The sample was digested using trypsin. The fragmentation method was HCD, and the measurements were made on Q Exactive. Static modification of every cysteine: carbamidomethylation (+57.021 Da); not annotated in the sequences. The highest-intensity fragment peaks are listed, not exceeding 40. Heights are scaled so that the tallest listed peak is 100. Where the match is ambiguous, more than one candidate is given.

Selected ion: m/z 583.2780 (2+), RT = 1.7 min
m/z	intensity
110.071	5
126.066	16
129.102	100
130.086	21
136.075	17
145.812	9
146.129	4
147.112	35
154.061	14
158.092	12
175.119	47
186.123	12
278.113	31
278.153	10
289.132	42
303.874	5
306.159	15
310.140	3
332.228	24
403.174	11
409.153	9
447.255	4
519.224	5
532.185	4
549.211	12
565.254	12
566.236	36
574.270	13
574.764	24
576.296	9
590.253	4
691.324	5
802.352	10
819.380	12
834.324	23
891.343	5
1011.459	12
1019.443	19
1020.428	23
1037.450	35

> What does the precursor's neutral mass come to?
First m/z − 1.00728, then × 2: 1164.541 Da.

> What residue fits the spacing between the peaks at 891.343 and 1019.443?
The residue matching the gap of 128.100 is lysine (K), residue mass 128.095.

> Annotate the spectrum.
147.112: y1, 332.228: y3, 447.255: y4, 576.296: y5, 691.324: y6, 819.380: y7, 1037.450: y8, 519.224: y8²⁺, 590.253: b4, 834.324: b6, 891.343: b7, 1019.443: b8, 129.102: y1-H2O, 130.086: y1-NH3, 802.352: y7-NH3, 1020.428: y8-NH3, 409.153: b6-NH3²⁺, 574.270: prec-H2O²⁺, 574.764: prec-NH3²⁺

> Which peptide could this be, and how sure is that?
  KW[+31.9898]QDEDGKK [90%]

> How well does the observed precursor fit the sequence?
Taking 583.2778 as the calculated m/z, the error equals +0.3 ppm.

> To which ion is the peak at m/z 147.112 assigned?
m/z: 147.112 | Ion: y1 | Description: the last residue (K), charge 1+